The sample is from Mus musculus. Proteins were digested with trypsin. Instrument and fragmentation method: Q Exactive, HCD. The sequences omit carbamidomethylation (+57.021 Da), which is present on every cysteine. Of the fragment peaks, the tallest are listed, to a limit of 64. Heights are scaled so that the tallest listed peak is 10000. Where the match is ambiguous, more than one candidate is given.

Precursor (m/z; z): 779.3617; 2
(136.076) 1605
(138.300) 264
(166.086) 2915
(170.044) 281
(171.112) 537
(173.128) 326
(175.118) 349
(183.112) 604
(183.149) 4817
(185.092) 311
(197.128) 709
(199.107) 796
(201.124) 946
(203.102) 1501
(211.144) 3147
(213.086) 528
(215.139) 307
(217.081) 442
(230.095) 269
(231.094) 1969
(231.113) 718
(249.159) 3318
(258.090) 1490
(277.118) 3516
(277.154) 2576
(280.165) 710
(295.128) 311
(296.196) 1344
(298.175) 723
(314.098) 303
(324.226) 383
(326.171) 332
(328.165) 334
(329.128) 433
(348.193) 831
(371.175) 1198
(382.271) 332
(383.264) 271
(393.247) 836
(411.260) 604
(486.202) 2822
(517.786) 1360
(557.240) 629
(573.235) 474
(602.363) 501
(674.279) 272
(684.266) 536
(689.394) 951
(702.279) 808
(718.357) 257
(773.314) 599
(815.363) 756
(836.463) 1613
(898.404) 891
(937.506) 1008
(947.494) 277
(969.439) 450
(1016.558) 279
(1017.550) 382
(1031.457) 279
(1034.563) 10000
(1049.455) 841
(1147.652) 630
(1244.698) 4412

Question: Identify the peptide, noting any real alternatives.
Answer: YIAPCLDSELTEF
Match probability: 99%
Other candidates: nothing close

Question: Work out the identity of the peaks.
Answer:
imm Y 136.076
y1 166.086
a2 249.159
y2-H2O 277.118
b2 277.154
y2 295.128
int. APC 329.128
b3 348.193
int. PCL 371.175
int. PCLD 486.202
int. PCLDS 573.235
int. PCLDSE 702.279
b6 718.357
b9-H2O 1031.457
b9 1049.455

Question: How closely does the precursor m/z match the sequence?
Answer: Referenced to the computed m/z of 779.3607, the error is +1.3 ppm.

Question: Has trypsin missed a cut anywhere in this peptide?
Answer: Count: 0.